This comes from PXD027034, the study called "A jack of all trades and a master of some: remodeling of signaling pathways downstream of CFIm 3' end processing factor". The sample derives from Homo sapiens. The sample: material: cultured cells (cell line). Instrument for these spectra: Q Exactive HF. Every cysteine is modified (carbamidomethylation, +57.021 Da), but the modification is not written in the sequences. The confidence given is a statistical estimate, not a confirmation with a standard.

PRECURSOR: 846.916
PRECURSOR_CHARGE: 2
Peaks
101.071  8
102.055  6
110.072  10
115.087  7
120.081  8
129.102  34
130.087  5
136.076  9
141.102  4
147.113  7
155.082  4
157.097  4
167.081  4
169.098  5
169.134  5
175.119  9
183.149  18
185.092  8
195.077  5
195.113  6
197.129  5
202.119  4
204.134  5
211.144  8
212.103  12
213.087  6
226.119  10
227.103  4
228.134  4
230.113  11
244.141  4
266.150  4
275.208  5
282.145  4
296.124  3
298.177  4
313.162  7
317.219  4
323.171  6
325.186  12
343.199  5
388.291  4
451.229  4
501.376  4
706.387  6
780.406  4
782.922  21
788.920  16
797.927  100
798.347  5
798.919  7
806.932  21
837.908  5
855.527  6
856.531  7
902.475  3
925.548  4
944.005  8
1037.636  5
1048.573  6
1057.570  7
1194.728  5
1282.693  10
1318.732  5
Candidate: none found